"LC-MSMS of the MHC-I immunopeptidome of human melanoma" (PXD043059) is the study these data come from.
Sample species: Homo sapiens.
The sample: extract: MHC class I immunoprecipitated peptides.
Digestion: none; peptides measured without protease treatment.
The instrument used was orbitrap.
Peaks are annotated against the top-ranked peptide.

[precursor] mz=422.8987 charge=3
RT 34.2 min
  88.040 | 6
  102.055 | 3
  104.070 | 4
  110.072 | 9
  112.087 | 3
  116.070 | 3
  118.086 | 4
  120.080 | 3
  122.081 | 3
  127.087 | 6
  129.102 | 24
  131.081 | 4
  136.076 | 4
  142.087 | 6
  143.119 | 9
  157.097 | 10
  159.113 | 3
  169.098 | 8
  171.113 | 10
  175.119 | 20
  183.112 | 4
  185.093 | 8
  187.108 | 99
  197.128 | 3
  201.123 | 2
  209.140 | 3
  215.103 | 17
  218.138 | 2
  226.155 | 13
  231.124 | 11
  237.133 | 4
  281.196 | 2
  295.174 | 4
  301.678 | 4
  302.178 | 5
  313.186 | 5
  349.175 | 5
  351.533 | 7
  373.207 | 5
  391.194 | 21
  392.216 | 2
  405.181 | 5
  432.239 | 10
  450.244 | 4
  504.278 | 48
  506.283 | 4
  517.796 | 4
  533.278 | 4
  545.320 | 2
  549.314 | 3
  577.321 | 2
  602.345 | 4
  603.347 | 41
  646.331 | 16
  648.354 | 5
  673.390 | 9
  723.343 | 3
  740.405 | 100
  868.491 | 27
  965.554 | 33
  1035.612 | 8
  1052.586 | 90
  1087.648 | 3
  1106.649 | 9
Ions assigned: 175.119 y1 +R, 391.194 y3 +SE, 504.278 y4 +L, 603.347 y5 +V, 302.178 y5++, 740.405 y6 +H, 965.554 y8 +PK, 1052.586 y9 +S, 351.533 y9+++, 215.103 b2 +DV, 517.796 y9-H2O++, 646.331 b6-H2O, 373.207 b7-H2O++, 88.040 a1, 187.108 a2, 157.097 int SP-CO, 183.112 int LS-H2O, 185.093 int SP, 201.123 int LS, 209.140 int HV-CO, 226.155 int PK, 237.133 int HV, 313.186 int SPK, 450.244 int SPKH, 102.055 imm(E), 110.072 imm(H), 112.087 imm(R-NH3)
Candidate: DVSPKHVLSER - 99%
Modified residues: none; Molecular formula: C54H91N17O18; Error: +1.2 ppm; Share of listed intensity explained: 73%; Bond coverage: 7 of 10; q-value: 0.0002; Protein: Serine/threonine-protein kinase VRK3 (VRK3, Q8IV63); Protein positions: 271-281; Precursor neutral mass: 1265.674 Da; Residues the ladder does not order: D1-V2, P4-K5, S9-E10